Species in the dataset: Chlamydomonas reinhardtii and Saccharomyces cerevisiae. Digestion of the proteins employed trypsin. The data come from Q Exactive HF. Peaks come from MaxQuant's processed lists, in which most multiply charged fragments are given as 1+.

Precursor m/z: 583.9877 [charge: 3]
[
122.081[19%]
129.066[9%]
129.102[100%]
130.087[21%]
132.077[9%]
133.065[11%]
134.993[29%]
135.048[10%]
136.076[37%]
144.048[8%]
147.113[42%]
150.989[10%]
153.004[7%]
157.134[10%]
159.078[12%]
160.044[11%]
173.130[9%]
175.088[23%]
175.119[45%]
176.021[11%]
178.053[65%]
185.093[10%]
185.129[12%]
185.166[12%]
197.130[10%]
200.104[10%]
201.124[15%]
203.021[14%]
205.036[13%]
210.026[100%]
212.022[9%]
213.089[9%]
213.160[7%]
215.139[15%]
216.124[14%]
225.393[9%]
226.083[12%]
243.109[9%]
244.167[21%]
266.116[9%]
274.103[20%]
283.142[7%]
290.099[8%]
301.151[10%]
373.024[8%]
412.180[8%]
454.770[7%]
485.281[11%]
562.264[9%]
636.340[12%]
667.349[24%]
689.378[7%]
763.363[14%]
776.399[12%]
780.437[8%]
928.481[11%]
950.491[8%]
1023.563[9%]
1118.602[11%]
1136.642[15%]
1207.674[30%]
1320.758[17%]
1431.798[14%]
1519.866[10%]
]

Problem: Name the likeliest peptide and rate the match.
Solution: ETAQLAIDKINSYKR (secure)

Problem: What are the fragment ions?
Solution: 175.119 = y1, 136.076 = imm(Y), 1207.674 = y10, 667.349 = y5, 1320.758 = y11, 1136.642 = y9, 1431.798 = y12-NH3, 1519.866 = y13, 301.151 = int(TAQ), 1023.563 = y8, 213.089 = b2-H2O, 780.437 = y6, 412.180 = b4-H2O, 454.770 = y7²⁺, 283.142 = int(TAQ-H2O)

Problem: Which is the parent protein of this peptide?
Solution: ARS-binding factor 1 (ABF1, P14164, Saccharomyces cerevisiae), residues 576 to 590.

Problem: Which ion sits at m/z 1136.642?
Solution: That peak, m/z 1136.642, is y9: the last 9 residues (IDKINSYKR), charge 1+.

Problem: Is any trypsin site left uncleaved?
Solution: Total missed: 2 (after K9 and K14).

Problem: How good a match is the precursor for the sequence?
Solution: Error -0.5 ppm vs. calculated m/z 583.9880.